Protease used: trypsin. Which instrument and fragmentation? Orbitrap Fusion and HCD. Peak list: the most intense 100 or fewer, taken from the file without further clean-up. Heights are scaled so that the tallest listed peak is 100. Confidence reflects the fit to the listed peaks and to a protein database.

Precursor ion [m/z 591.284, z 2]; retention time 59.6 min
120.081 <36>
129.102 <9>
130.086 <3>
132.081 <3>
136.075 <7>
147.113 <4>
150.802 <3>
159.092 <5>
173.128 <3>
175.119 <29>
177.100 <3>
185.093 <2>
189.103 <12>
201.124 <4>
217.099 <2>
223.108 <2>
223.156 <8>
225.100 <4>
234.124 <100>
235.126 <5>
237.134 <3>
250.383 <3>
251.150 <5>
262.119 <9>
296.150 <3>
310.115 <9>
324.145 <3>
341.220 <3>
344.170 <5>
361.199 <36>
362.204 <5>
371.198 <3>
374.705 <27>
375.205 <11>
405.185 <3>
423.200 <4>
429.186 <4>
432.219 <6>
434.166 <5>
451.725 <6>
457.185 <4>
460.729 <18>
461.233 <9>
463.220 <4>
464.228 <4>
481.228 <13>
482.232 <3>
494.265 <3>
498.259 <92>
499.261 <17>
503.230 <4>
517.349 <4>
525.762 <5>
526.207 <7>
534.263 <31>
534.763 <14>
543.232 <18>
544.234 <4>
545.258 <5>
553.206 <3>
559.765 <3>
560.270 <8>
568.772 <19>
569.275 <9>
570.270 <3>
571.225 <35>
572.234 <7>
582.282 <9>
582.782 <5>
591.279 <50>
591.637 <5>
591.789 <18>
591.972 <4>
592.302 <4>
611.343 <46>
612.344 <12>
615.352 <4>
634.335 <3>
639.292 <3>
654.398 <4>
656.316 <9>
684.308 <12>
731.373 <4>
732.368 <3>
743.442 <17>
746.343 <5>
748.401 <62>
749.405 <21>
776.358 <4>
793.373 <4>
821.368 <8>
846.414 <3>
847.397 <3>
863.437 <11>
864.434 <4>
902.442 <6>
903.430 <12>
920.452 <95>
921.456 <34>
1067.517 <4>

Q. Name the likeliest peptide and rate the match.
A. (+57.02)-GFGDHIHWR
Estimated probability: 0.90

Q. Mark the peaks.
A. 120.081 [immonium F], 159.092 [immonium W], 175.119 [y1], 223.156 [internal HI-CO], 234.124 [a2], 235.126 [a2 iso1], 251.150 [internal HI], 262.119 [b2], 296.150 [internal HW-CO], 310.115 [internal GDH], 324.145 [internal HW], 344.170 [y2-NH3], 361.199 [y2], 362.204 [y2 iso1], 374.705 [y5^2], 375.205 [y5^2 iso1], 423.200 [internal GDHI], 432.219 [y6^2], 434.166 [b4], 451.725 [y7-H2O^2], 457.185 [internal FGDH], 460.729 [y7^2], 461.233 [y7^2 iso1], 481.228 [y3-NH3], 482.232 [y3-NH3 iso1], 498.259 [y3], 499.261 [y3 iso1], 534.263 [y8^2], 534.763 [y8^2 iso1], 543.232 [a5], 544.234 [a5 iso1], 571.225 [b5], 572.234 [b5 iso1], 582.282 [precursor-H2O^2], 582.782 [precursor-H2O^2 iso1], 611.343 [y4], 612.344 [y4 iso1], 656.316 [a6], 684.308 [b6], 731.373 [y5-NH3], 748.401 [y5], 749.405 [y5 iso1], 793.373 [a7], 821.368 [b7], 863.437 [y6], 864.434 [y6 iso1], 902.442 [y7-H2O], 903.430 [y7-NH3], 920.452 [y7], 921.456 [y7 iso1], 1067.517 [y8]

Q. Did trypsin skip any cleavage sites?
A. None.

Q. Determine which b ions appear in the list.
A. b2, b4, b5, b6 and b7.

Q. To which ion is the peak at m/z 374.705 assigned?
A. The peak at m/z 374.705 is y5^2: the last 5 residues (HIHWR), charge 2+.

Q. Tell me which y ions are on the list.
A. y1, y2, y3, y4, y5, y6, y7 and y8.